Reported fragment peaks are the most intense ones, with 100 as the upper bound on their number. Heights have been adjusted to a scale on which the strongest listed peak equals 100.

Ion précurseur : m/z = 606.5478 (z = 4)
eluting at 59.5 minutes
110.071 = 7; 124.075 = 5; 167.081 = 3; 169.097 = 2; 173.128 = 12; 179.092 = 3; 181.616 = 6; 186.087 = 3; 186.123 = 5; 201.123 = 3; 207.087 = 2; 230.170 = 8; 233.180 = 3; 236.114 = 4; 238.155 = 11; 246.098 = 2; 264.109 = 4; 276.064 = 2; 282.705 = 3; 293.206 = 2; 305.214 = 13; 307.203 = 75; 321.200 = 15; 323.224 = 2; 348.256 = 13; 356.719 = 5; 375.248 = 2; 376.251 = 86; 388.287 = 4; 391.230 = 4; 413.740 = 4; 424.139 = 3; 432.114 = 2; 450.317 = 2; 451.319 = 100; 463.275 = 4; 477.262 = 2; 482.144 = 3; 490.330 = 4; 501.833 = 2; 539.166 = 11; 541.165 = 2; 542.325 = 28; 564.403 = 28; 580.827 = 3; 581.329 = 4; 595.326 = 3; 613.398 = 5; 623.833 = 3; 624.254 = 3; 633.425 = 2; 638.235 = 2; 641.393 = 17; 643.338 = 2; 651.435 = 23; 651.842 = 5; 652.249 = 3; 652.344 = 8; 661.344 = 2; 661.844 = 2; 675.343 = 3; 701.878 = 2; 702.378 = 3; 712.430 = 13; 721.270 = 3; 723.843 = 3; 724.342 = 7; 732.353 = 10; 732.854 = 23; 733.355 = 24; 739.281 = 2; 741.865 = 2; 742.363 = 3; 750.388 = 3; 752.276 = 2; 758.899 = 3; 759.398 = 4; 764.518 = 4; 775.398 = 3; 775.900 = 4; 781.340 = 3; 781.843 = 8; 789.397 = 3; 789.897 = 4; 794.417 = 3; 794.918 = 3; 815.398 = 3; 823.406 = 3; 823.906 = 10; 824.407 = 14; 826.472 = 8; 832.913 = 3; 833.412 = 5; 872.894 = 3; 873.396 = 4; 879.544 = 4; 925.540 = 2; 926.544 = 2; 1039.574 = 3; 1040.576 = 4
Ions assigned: {"451.32": "y(1) +K[+304.2071]", "564.40": "y(2) +L", "282.71": "y(2) 2+", "651.44": "y(3) +S", "764.52": "y(4) +L", "879.54": "y(5) +D", "1039.57": "y(6) +C[+57.0215]", "376.25": "b(1) +[+304.2071]-A", "633.43": "y(3)-H2O", "651.84": "y(9)-H3PO4 2+", "542.33": "b(3)-H3PO4", "641.39": "b(4)-H3PO4", "712.43": "b(5)-H3PO4", "826.47": "b(6)-H3PO4", "925.54": "b(7)-H3PO4", "781.34": "b(12)-H3PO4 2+", "348.26": "a(1)", "173.13": "int LS-CO", "186.09": "int AN", "201.12": "int LS", "276.06": "int C[+57.0215]D", "110.07": "imm H", "305.21": "tag ion", "926.54": "b(7)-H3PO4 isotope", "1040.58": "y(6) isotope"}
Rank 1: [+304.2071]-APS[+79.9663]VANVGS[+79.9663]HC[+57.0215]DLSLK[+304.2071] (near certain, 99%)
Modified residues: a TMTpro tag on the N-terminus, phosphorylation on S3, phosphorylation on S9, carbamidomethylation on C11 and a TMTpro tag on K16
Precursor error: +0.3 ppm
Share of listed intensity explained: 48%
Bond coverage: 7 of 15
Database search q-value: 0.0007
Protein: Filamin-A (FLNA, P21333)
Residues: 2150-2165

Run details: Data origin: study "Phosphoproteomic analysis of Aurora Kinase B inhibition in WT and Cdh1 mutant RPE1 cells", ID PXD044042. The sample comes from Homo sapiens. Protein digestion was performed with trypsin. Setup: Orbitrap Eclipse, HCD.